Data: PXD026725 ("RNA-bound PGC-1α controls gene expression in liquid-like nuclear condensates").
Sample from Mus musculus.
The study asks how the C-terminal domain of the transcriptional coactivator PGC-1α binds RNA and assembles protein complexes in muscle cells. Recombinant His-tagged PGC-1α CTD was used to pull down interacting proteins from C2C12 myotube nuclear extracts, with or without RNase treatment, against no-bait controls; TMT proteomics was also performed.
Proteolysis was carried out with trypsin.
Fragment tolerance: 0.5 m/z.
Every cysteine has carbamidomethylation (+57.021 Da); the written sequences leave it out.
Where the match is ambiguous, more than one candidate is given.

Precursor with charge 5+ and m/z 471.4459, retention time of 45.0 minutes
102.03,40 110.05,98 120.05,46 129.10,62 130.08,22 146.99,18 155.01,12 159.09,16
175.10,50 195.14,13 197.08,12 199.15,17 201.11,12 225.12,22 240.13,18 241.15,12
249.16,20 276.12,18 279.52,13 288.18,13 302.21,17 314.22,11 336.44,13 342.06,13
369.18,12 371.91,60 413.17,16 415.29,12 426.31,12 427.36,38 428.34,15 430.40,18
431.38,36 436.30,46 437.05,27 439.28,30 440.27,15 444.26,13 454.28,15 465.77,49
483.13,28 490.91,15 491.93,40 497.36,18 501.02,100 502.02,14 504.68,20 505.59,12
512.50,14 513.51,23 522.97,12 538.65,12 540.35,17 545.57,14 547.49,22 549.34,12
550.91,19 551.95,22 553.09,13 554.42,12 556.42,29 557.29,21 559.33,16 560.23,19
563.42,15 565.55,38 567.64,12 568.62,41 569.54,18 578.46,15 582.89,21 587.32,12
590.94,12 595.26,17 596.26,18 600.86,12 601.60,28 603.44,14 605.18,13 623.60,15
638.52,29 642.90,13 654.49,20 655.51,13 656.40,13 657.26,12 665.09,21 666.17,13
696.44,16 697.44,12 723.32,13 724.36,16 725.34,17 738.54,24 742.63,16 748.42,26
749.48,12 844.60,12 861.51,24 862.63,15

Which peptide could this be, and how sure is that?
QKENIQHFQAEEEANLLRR (firm, 99%)

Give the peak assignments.
* 175.10 = y1
* 444.26 = y3
* 436.30 = y7++
* 501.02 = y8++
* 565.55 = y9++
* 600.86 = y10++
* 665.09 = y11++
* 738.54 = y12++
* 129.10 = b2++
* 110.05 = imm(H)
* 120.05 = imm(F)

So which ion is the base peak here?
mz=501.02; ion=y8++; description=the last 8 residues (EEANLLRR), charge 2+

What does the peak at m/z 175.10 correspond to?
The signal at m/z 175.10 is annotated y1: the last residue (R), charge 1+.

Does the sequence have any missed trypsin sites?
The number of missed sites is 2: after K2 and R18.